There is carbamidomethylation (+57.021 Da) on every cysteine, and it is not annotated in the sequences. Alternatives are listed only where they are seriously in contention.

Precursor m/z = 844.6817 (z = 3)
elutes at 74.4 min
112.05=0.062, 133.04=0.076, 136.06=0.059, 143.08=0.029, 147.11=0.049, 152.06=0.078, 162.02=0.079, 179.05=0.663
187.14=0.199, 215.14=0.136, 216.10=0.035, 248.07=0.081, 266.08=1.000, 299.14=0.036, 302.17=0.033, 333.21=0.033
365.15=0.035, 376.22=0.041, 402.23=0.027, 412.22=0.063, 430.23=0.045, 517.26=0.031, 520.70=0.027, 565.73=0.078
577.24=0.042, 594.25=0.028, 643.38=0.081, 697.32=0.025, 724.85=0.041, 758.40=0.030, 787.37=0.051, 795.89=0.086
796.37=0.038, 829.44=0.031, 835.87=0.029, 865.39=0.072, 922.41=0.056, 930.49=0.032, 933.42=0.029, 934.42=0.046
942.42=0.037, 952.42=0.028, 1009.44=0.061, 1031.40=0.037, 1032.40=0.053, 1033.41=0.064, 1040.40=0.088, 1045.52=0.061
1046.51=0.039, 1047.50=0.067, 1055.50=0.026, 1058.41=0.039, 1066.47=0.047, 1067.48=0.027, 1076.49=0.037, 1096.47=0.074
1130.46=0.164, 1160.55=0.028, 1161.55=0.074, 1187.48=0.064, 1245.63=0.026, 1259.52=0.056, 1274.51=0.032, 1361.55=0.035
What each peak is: y1 179.05, y2 266.08, y3 365.15, y9 1033.41, y10 1130.46, y10^2 565.73, y11 1187.48, y11^2 594.25, y12 1274.51, y13 1361.55, b2 215.14, b3 302.17, b4 430.23, b5 517.26, b10 1058.41, y2-18 248.07, y10-64 1066.47, b4-18 412.22, b10-18 1040.40, b12-98 1160.55, a2 187.14, a4 402.23, internal-SQ 216.10, imm C(cam) 133.04
Ranked matches:
1) TLSQSSES[Phospho]GTLSSGPPGHTM[Oxidation]EVSC - 0.45
2) TLSQSS[Phospho]ESGTLSSGPPGHTM[Oxidation]EVSC - 0.40
3) TLSQSSESGT[Phospho]LSSGPPGHTM[Oxidation]EVSC - 0.10
Protein's organism: Homo sapiens
Neutral mass: 2531.023 Da

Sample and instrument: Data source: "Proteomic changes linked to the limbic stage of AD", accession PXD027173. The sample is from Homo sapiens. Protein cleavage by trypsin. MS instrument: Q Exactive HF | fragmentation: HCD.